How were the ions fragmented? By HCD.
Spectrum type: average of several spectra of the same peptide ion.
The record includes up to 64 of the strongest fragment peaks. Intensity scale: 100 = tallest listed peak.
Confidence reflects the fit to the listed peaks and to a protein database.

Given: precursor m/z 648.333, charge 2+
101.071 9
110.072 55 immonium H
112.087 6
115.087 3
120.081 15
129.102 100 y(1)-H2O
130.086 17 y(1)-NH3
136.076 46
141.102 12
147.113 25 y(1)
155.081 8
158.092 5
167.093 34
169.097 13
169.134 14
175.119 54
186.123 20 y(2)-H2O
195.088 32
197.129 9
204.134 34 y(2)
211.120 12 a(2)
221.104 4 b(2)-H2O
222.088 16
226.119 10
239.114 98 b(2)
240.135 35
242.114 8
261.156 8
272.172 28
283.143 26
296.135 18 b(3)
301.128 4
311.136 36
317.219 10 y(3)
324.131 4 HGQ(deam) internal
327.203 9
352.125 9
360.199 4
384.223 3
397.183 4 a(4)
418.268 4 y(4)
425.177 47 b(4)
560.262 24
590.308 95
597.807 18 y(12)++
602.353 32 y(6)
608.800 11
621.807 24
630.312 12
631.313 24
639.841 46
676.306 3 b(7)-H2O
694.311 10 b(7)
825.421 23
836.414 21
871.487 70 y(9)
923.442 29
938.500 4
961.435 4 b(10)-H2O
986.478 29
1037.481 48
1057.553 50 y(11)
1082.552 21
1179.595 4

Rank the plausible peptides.
THGQ(deam)PATPSTIGK, probability 0.99